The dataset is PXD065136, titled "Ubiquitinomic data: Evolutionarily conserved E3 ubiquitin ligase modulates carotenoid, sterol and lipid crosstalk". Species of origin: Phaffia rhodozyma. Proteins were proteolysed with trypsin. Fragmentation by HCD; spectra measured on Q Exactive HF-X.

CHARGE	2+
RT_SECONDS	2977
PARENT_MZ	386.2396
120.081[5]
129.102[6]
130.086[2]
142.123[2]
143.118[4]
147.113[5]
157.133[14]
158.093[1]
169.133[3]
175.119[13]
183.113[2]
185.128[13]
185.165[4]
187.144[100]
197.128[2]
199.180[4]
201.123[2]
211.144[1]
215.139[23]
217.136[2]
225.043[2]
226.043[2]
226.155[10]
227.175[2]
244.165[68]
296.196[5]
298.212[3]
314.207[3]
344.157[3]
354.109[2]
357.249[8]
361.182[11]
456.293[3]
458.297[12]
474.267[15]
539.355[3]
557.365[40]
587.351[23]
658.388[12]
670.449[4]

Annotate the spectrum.
175.119 [y1 +R], 361.182 [y3 +AD], 474.267 [y4 +L], 587.351 [y5 +L], 658.388 [y6 +A], 185.128 [b2 +LA], 298.212 [b3 +L], 158.093 [y1-NH3], 344.157 [y3-NH3], 157.133 [a2]

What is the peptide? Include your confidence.
LALLADR
Match confidence: 95%
Likely co-fragmented peptide: TLVTLPK/2 at m/z 386.25, with 147.113 [y1], 215.139 [b2], 244.165 [y2], 314.207 [b3], 357.249 [y3], 458.297 [y4], 557.365 [y5], 670.449 [y6]